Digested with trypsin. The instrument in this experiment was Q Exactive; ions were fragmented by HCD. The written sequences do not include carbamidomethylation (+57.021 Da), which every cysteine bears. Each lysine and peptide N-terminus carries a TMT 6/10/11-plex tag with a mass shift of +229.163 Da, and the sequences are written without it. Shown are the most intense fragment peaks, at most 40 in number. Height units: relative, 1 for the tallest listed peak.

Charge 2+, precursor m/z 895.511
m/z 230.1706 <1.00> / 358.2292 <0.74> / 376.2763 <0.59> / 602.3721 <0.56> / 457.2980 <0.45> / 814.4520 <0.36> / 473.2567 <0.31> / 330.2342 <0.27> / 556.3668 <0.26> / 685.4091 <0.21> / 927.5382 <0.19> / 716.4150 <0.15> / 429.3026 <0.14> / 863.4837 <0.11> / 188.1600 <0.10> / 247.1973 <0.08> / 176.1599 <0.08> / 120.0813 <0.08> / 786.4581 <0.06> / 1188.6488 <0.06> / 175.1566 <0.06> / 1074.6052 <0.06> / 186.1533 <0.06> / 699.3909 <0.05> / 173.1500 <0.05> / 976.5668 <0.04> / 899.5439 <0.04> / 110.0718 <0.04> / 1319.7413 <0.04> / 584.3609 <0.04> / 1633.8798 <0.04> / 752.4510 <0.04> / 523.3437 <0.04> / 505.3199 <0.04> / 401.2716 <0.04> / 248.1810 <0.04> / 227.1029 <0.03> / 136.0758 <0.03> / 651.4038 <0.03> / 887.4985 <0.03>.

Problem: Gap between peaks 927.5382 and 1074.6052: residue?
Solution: The separation is 147.0670, consistent with phenylalanine (F) at residue mass 147.0684.

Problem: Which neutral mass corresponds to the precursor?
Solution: From (m/z − 1.00728) × 2 we get 1789.007 Da.

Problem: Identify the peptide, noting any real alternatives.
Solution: {"QVVEEIFNPEK": "99%"}

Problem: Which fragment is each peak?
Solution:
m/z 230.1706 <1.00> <cleaved tag> / 358.2292 <0.74> <b1> / 376.2763 <0.59> <y1> / 602.3721 <0.56> <y3> / 457.2980 <0.45> <b2> / 814.4520 <0.36> <b5> / 473.2567 <0.31> <none> / 330.2342 <0.27> <a1> / 556.3668 <0.26> <b3> / 685.4091 <0.21> <b4> / 927.5382 <0.19> <b6> / 716.4150 <0.15> <y4> / 429.3026 <0.14> <a2> / 863.4837 <0.11> <y5> / 188.1600 <0.10> <none> / 247.1973 <0.08> <none> / 176.1599 <0.08> <none> / 120.0813 <0.08> <imm. F> / 786.4581 <0.06> <a5> / 1188.6488 <0.06> <b8> / 175.1566 <0.06> <none> / 1074.6052 <0.06> <b7> / 186.1533 <0.06> <none> / 699.3909 <0.05> <y4-NH3> / 173.1500 <0.05> <none> / 976.5668 <0.04> <y6> / 899.5439 <0.04> <a6> / 110.0718 <0.04> <none> / 1319.7413 <0.04> <none> / 584.3609 <0.04> <y3-H2O> / 1633.8798 <0.04> <none> / 752.4510 <0.04> <none> / 523.3437 <0.04> <none> / 505.3199 <0.04> <y2> / 401.2716 <0.04> <none> / 248.1810 <0.04> <none> / 227.1029 <0.03> <internal-PE> / 136.0758 <0.03> <none> / 651.4038 <0.03> <none> / 887.4985 <0.03> <none>.

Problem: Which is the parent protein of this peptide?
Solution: Sec1 family domain-containing protein 2 (Scfd2, Q8BTY8), residues 578 to 588.

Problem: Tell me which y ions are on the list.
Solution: y1, y2, y3, y4, y5 and y6.